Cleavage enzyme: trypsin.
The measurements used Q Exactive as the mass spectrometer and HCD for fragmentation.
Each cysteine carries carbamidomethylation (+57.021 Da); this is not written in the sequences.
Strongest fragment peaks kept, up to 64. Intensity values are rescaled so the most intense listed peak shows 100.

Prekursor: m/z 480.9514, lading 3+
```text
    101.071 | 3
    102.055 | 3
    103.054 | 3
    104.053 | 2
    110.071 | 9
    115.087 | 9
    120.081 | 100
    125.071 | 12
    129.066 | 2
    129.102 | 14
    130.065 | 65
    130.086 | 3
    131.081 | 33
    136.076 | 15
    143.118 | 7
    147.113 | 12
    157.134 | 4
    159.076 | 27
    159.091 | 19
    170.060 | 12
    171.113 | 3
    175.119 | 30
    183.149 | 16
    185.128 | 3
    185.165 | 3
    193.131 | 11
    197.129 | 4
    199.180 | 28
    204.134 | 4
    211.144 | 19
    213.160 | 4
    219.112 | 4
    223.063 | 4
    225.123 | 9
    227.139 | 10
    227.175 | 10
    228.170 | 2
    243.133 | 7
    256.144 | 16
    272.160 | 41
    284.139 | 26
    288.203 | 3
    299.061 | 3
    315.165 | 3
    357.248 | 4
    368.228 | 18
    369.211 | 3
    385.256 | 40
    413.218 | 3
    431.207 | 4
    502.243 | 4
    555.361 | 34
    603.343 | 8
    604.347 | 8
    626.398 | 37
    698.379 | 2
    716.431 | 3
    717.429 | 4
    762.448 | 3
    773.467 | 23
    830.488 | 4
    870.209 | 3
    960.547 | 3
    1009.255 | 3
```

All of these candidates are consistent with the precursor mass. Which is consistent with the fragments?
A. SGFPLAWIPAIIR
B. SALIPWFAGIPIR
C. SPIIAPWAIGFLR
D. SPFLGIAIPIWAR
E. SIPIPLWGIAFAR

Which one? B, SALIPWFAGIPIR. The b and y ions that match come to 2 for A, 9 for B, 2 for C, 1 for D and 1 for E.

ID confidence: very strong
Marked peaks:
* 120.081 = imm F
* 272.160 = b(3)
* 385.256 = y(3)
* 626.398 = y(6)
* 555.361 = y(5)
* 131.081 = a(2)
* 175.119 = y(1)
* 199.180 = internal LI-CO
* 159.076 = b(2)
* 284.139 = internal PW
* 773.467 = y(7)
* 159.091 = imm W
* 211.144 = internal IP
* 368.228 = y(3)-NH3
* 183.149 = internal IP-CO
* 256.144 = internal PW-CO
* 193.131 = y(3)++
* 227.175 = internal LI
* 143.118 = internal GI-CO
* 502.243 = internal PWFA
* 431.207 = internal PWF
* 157.134 = internal AL-CO
* 219.112 = internal FA
* 101.071 = internal AG-CO
* 288.203 = y(2)
* 185.128 = internal AL
* 171.113 = internal GI
* 129.066 = internal AG